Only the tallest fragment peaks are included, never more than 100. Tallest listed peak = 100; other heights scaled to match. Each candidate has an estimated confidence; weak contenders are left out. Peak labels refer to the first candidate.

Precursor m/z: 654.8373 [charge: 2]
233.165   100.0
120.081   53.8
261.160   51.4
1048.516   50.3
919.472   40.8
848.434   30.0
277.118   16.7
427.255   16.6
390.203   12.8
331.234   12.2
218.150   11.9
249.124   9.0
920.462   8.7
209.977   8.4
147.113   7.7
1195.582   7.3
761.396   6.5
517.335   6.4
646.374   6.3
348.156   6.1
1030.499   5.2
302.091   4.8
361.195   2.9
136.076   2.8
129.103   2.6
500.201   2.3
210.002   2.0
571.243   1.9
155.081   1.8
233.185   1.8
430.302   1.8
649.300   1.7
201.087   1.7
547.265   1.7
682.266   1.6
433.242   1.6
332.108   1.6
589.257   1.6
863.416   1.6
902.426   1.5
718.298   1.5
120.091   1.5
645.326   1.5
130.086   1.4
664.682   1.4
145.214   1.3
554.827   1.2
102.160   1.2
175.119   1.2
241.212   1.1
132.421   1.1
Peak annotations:
* 147.113 = y1 +K
* 218.150 = y2 +A
* 331.234 = y3 +I
* 430.302 = y4 +V
* 517.335 = y5 +S
* 646.374 = y6 +E
* 761.396 = y7 +D
* 848.434 = y8 +S
* 919.472 = y9 +A
* 1048.516 = y10 +E
* 1195.582 = y11 +F
* 261.160 = b2 +LF
* 390.203 = b3 +E
* 129.103 = y1-18
* 130.086 = y1-17
* 1030.499 = y10-18
* 233.165 = a2
* 201.087 = int EA
* 249.124 = int FE-28
* 277.118 = int FE
* 332.108 = int SDE
* 348.156 = int FEA
* 120.081 = F immonium
Likeliest peptide: LFEASDESVIAK, 0.99
Mods: none | Precursor mass error: -0.6 ppm | Cleavages seen: 11 of 11 | From protein: Acetate kinase (ackA, A0A3S6QMF0) | Protein's organism: Liquorilactobacillus hordei | Measured neutral mass: 1307.660 Da

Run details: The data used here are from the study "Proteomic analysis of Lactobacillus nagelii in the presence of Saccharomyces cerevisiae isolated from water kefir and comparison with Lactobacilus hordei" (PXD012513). Peptides were generated by digestion with trypsin. MS/MS on Q Exactive HF, fragmentation by HCD.